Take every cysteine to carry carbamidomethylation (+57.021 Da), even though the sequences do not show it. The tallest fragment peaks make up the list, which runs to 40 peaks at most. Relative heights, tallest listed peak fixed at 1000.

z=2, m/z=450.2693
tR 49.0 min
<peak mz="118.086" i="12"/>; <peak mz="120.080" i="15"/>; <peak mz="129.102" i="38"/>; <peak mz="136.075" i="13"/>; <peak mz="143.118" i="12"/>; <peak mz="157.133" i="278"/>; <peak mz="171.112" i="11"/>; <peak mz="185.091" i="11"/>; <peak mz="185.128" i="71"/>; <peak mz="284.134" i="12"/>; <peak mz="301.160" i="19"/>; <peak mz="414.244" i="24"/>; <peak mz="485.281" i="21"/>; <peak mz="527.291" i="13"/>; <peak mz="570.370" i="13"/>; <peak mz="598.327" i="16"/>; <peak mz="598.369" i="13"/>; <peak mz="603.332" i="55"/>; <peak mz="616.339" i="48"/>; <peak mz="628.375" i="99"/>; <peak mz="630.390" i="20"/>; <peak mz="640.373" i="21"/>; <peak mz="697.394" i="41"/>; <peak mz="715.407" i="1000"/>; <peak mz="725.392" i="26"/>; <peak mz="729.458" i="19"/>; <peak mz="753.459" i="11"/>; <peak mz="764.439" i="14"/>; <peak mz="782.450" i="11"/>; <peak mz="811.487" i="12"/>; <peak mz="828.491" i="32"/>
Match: ALSGRLPSV
Probability: 99%
Theoretical neutral mass: 898.5236 Da
Precursor error: +0.5 ppm
Share of listed intensity explained: 83%
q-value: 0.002
From protein: Protein argonaute-2 (AGO2, Q9UKV8)
Position in protein: 146-154
Measured neutral mass: 898.524 Da
Residues the ladder does not order: G4-R5, P7-S8
Fragment matches: 118.086 (y1), 157.133 (a2), 185.091 (int(PS)), 185.128 (b2), 301.160 (int(SGR)), 414.244 (int(LSGR)), 485.281 (b5), 570.370 (a6), 598.369 (b6), 628.375 (y6), 697.394 (y7-H2O), 715.407 (y7), 764.439 (b8-H2O), 782.450 (b8), 828.491 (y8)

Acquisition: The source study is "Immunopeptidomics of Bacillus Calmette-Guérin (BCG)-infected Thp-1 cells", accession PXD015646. Sample details: organism: Homo sapiens infected with Mycobacterium bovis BCG; strain: THP-1; material: macrophage-like cells (PMA-differentiated); treatment: infection with BCG-GFP; extract: HLA class I-bound peptides (W6/32 immunoprecipitation); fraction: pooled odd HPLC fractions. Enzyme: none (no digestion step). Measured on Orbitrap Fusion Lumos.